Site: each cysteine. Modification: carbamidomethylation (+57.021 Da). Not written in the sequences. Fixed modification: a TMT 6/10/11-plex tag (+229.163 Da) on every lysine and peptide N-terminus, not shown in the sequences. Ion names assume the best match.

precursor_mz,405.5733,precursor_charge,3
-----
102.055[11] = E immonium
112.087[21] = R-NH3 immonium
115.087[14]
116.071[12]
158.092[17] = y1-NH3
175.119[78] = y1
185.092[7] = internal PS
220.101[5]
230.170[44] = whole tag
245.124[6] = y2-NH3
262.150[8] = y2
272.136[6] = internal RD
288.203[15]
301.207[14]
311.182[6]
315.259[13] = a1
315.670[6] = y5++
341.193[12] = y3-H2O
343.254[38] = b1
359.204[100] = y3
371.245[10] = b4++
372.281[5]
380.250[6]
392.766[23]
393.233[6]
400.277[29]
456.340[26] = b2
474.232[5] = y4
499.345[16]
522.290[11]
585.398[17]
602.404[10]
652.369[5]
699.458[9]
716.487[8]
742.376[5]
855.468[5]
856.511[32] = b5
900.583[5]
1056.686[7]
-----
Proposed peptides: {"LLERDPSR": "99%"}
Modified residues: only the fixed ones
Error: -0.1 ppm
Explained intensity: 65%
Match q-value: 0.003
From protein: Serine/threonine-protein kinase ULK3 (ULK3, Q6PHR2)
Position in protein: 250-257
Organism: Homo sapiens
Measured neutral mass: 1213.698 Da

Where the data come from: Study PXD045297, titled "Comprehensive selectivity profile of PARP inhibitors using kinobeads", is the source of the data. This one is from Homo sapiens. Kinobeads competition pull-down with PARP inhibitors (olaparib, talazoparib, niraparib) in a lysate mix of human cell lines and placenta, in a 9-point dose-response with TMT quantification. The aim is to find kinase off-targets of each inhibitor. The enzyme used for digestion was trypsin.